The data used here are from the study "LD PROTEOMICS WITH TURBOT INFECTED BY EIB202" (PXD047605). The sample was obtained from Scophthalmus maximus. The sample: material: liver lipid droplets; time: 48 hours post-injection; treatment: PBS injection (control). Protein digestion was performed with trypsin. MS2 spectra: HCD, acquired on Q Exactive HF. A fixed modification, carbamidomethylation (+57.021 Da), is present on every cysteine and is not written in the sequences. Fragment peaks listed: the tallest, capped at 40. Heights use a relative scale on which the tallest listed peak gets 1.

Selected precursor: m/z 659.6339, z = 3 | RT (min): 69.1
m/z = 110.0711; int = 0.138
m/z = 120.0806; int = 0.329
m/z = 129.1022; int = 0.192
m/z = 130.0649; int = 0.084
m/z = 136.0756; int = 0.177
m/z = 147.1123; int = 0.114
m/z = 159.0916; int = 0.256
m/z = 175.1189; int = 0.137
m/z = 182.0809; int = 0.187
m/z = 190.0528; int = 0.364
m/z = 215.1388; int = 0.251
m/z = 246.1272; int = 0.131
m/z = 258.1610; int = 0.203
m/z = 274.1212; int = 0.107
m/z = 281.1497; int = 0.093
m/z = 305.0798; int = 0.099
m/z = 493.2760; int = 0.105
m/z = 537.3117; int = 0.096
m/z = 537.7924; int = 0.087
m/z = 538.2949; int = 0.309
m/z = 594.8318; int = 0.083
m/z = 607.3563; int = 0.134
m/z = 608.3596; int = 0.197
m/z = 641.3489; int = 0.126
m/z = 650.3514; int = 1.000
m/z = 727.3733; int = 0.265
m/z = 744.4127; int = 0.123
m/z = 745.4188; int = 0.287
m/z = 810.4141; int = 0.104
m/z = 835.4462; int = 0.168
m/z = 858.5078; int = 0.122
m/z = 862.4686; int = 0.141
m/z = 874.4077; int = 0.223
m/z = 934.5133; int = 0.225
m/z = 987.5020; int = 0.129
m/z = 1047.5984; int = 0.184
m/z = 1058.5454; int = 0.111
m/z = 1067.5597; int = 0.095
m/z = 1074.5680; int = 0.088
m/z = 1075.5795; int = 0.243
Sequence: WVSDECAAAIM[Oxidation]SFFQAK (90%)
Monoisotopic mass: 1975.8808 Da | Mass error: -0.5 ppm | Explained intensity: 27% | Bonds covered: 6 of 16 | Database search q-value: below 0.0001 | Measured neutral mass: 1975.880 Da | Order not fixed by the main ion series: W1-A8, S12-F13, F14-A16
Labelled peaks: 120.0806 -> imm F, 727.3733 -> y6, 159.0916 -> imm W, 874.4077 -> y7, 258.1610 -> a2, 129.1022 -> y1-H2O, 987.5020 -> y8, 147.1123 -> y1, 1058.5454 -> y9, 493.2760 -> y4, 810.4141 -> y7-CH4SO